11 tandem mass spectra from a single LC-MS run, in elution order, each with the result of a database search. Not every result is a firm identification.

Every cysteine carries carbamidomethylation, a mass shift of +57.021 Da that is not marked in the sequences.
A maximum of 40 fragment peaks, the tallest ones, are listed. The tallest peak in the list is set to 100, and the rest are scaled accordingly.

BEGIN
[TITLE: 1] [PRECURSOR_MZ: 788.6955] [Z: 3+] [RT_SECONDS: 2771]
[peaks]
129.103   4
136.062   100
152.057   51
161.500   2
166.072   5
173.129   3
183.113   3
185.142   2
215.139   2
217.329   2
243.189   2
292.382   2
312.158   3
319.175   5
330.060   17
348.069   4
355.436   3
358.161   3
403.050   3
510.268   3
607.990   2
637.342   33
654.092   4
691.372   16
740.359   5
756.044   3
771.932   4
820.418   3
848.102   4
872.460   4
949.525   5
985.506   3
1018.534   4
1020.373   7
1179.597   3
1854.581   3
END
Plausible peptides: {"VTENGGS(+79.97)PQGIKS(+79.97)PSKPPGPNR": "35%", "VT(+79.97)ENGGSPQGIKS(+79.97)PSKPPGPNR": "20%", "something unlisted": "45%"}
These differ only in where the modification sits.
Assignments under the best match:
a2	173.129
b2-H2O	183.113
b3-H2O	312.158
y6++	319.175
y6	637.342
prec-H3PO4+++	756.044
y15++	820.418
y9	949.525
y10-H3PO4	1018.534

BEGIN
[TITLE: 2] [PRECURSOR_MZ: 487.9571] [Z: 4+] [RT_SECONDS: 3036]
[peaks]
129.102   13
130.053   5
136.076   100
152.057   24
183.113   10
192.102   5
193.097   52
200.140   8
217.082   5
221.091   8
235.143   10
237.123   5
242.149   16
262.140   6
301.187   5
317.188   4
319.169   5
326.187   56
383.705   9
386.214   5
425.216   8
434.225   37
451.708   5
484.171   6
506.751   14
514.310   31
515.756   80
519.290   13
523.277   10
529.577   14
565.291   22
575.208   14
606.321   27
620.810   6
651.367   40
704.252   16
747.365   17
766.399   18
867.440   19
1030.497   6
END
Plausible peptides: {"GYTS(+79.97)DSEVYTDHGRPGK": "50%", "GYT(+79.97)SDSEVYTDHGRPGK": "25%", "GYTSDS(+79.97)EVYTDHGRPGK": "20%"}
These differ only in where the modification sits.
Assignments under the best match:
y1-H2O	129.102
imm(Y)	136.076
a2	193.097
int. SE	217.082
b2	221.091
y3	301.187
y6++	326.187
y7++	383.705
y8-H2O++	425.216
y8++	434.225
y9-H2O++	506.751
y5	514.310
y9++	515.756
y10++	565.291
y11-H2O++	620.810
y6	651.367
y7	766.399
y8	867.440
y9	1030.497

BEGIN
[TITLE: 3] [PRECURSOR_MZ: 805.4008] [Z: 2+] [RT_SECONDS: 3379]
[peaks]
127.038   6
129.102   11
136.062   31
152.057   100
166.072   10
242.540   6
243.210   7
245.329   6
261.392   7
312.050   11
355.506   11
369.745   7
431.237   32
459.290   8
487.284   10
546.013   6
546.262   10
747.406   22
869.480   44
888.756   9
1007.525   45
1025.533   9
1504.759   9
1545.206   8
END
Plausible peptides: {"KTSAVSS(+79.97)PLLDQQR": "70%", "KTSAVS(+79.97)SPLLDQQR": "15%"}
These differ only in where the modification sits.
Assignments under the best match:
y3	431.237
a5	459.290
b5	487.284
y4	546.262
y7	869.480
y9-H3PO4	1025.533

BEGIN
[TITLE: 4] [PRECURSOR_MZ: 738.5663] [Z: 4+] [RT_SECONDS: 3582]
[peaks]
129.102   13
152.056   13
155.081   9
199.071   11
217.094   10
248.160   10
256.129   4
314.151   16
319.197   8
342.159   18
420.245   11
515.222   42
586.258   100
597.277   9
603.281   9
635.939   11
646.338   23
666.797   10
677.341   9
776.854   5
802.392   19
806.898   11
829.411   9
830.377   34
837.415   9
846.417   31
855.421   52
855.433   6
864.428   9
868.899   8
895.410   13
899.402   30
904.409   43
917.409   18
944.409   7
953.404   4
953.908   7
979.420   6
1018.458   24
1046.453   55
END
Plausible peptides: {"RGEGDAPFSEPGTTS(+79.97)TQRPSS(+79.97)PETATK": "25%", "RGEGDAPFSEPGTTSTQRPS(+79.97)S(+79.97)PETATK": "20%", "RGEGDAPFSEPGTT(+79.97)STQRPSS(+79.97)PETATK": "15%", "RGEGDAPFSEPGTTST(+79.97)QRPSS(+79.97)PETATK": "10%", "something unlisted": "30%"}
These differ only in where the modification sits.
Assignments under the best match:
y1-H2O	129.102
int. PG	155.081
y2	248.160
int. PGT	256.129
y3	319.197
b7++	342.159
y4	420.245
b5	515.222
b6	586.258
y17+++	635.939
y6	646.338
y14-H3PO4++	776.854
y8-H3PO4	802.392
b8	830.377
b9-H2O	899.402
y17-H3PO4++	904.409
b9	917.409
y17++	953.404
y17++ isotope	953.908
y9-H2O	979.420
a10	1018.458
b10	1046.453

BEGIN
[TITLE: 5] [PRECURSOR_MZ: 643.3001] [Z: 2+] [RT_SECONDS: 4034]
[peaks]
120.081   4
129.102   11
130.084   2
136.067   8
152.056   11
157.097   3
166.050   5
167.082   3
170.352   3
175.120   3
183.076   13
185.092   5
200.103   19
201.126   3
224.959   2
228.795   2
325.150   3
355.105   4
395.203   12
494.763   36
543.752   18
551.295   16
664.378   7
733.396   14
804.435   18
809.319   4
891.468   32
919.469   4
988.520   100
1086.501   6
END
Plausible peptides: {"AQPSAS(+79.97)LGVGYR": "99%"}
Modified residues: phosphorylation on S6; Residues whose order the peaks leave open: A1-Q2, P3-S6, G8-V9, G10-Y11
Assignments:
int. GV-CO	129.102
int. GV	157.097
int. PS-H2O	167.082
y1	175.120
b2-NH3	183.076
int. PS	185.092
b2	200.103
y3	395.203
y10-H3PO4++	494.763
y10++	543.752
y5	551.295
y6	664.378
y7-H3PO4	733.396
y8-H3PO4	804.435
y9-H3PO4	891.468
y10-H3PO4	988.520
y10	1086.501

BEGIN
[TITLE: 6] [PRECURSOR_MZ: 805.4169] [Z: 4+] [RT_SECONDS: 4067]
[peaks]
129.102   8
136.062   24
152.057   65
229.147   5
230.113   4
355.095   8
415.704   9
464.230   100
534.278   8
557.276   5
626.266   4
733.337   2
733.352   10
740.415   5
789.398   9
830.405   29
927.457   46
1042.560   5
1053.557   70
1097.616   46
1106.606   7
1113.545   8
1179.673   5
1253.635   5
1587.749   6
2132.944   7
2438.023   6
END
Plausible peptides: {"GPRPGS(+79.97)PSALLPGPGRPPPPPTKPPETEAQR": "80%", "GPRPGSPS(+79.97)ALLPGPGRPPPPPTKPPETEAQR": "10%"}
These differ only in where the modification sits.
Assignments under the best match:
y7++	415.704
y8++	464.230
b6-H3PO4	534.278
b11++	557.276
y6	733.352
y21+++	740.415
b16++	789.398
y7	830.405
y8	927.457
y20++	1053.557
b23-H3PO4++	1097.616
b11	1113.545
y11	1253.635

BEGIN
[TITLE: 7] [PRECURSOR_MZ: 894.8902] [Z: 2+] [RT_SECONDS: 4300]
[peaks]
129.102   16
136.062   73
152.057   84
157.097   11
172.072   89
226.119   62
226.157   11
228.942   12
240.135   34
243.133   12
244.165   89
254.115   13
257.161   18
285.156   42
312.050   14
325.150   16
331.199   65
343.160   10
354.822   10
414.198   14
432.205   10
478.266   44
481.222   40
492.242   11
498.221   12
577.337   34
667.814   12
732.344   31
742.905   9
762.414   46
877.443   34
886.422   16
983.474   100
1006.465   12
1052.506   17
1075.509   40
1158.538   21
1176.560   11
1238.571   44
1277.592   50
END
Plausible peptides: {"GNIETTS(+79.97)EDGQVFSPK": "90%", "GNIETT(+79.97)SEDGQVFSPK": "5%"}
These differ only in where the modification sits.
Modified residues: phosphorylation on S7; Residues whose order the peaks leave open: G1-N2, T5-E8, G10-Q11, P15-K16
Assignments under the best match:
y1-H2O	129.102
b2	172.072
y2-H2O	226.157
int. IE	243.133
y2	244.165
a3	257.161
b3	285.156
y3	331.199
b4	414.198
y4	478.266
b5-NH3	498.221
y5	577.337
y7	762.414
y8	877.443
y10-H3PO4	1075.509
y11-H3PO4	1176.560
y12-H3PO4	1277.592

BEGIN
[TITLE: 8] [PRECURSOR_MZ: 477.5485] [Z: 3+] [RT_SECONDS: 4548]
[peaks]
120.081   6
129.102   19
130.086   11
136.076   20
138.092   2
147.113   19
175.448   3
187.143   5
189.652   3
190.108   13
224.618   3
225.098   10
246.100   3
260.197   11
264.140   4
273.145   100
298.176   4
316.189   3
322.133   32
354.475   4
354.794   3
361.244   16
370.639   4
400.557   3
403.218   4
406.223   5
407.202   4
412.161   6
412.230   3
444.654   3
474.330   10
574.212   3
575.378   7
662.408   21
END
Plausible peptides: {"HSS(+79.97)IS(+79.97)PSTLTLK": "90%", "HS(+79.97)SIS(+79.97)PSTLTLK": "5%"}
These differ only in where the modification sits.
Modified residues: phosphorylation on S3 and phosphorylation on S5; Residues whose order the peaks leave open: H1-S2, S3-P6
Assignments under the best match:
y1-H2O	129.102
y1-NH3	130.086
y1	147.113
b2	225.098
y2	260.197
int. TLT-H2O	298.176
int. TLT	316.189
y3	361.244
int. STLT	403.218
b4-H3PO4	407.202
y4	474.330
y5	575.378
y6	662.408

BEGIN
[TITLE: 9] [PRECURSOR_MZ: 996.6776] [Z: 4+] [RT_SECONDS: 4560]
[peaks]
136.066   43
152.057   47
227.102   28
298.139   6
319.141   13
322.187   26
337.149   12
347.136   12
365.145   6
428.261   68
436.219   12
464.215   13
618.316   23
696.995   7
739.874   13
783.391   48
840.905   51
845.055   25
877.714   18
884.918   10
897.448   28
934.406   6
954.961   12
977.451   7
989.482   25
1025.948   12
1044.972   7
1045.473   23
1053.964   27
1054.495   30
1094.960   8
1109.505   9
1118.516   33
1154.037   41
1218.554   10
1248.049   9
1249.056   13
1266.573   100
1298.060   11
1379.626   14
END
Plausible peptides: {"GGSYVFQSDEGPEPEAEES(+79.97)DLDSGSVHSASGRPDGPVR": "90%"}
Modified residues: phosphorylation on S19; Residues whose order the peaks leave open: G1-Y4, F6-E13, P14-S19, G24-V26, H27-D34, G35-R38
Assignments:
int. PE	227.102
int. PEA	298.139
a4	337.149
b4-H2O	347.136
b4	365.145
y4	428.261
a5	436.219
b5	464.215
y12++	618.316
y15++	739.874
y16++	783.391
y17++	840.905
y25+++	877.714
y18++	897.448
y19++	954.961
y22-H3PO4++	1118.516
y23-H3PO4++	1154.037
y24-H3PO4++	1218.554

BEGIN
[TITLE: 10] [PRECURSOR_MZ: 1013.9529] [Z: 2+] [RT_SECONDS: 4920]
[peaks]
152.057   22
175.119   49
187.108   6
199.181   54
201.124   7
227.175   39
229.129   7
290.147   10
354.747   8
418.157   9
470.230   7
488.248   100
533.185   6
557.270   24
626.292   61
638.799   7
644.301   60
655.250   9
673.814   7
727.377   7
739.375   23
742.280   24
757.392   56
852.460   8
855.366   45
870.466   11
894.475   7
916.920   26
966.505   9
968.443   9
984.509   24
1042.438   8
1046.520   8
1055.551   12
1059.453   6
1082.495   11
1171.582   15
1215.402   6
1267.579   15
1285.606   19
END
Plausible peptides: {"LLSSNEDDANILSS(+79.97)PTDR": "98%"}
Modified residues: phosphorylation on S14; Residues whose order the peaks leave open: S3-A9, P15-T16
Assignments:
y1	175.119
a2	199.181
int. LS	201.124
b2	227.175
y2	290.147
int. SSNE	418.157
y4-H2O	470.230
y4	488.248
y5-H3PO4	557.270
y6-H3PO4	644.301
y5	655.250
y6	742.280
y7-H3PO4	757.392
y7	855.366
y8-H3PO4	870.466
y8	968.443
y9-H3PO4	984.509
b10-NH3	1042.438
y10-H3PO4	1055.551
b10	1059.453
y9	1082.495
b12	1285.606

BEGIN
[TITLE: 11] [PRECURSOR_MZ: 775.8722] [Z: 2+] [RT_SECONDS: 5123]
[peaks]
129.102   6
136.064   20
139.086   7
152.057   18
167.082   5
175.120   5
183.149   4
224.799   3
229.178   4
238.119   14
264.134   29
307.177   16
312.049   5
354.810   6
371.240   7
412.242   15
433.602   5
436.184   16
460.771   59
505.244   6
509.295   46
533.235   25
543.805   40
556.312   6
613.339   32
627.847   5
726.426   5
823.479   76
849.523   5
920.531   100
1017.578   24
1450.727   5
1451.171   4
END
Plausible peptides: {"(-17.03)-QSPAS(+79.97)PPPLGGGAPVR": "95%"}
Modified residues: cyclisation to pyroglutamate on the N-terminus and phosphorylation on S5; Residues whose order the peaks leave open: Q1-S5, G11-A13, P14-V15
Assignments:
y1	175.120
y3	371.240
y9++	412.242
b5-H3PO4	436.184
y10++	460.771
y11++	509.295
b6-H3PO4	533.235
y12-H3PO4++	543.805
y6	556.312
y7	613.339
y14-H3PO4++	627.847
y8	726.426
y9	823.479
y10	920.531
y11	1017.578

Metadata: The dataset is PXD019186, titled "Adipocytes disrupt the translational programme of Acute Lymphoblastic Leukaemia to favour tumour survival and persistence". The sample under study is from Homo sapiens. Nalm-6 cells isolated from co-culture, lysed in urea buffer, reduced, alkylated and trypsin digested; desalted on Oasis HLB, phosphopeptides enriched with TiO2; nanoLC (EASY-Spray C18) Q Exactive Plus, data-dependent top-15 HCD. Sample conditions: strain: Nalm-6; material: leukaemia cells isolated from co-culture; health: acute lymphoblastic leukaemia; medium: RPMI 1640 with 10% FBS; extract: phosphopeptides (TiO2 enrichment). The peptides result from digestion with trypsin.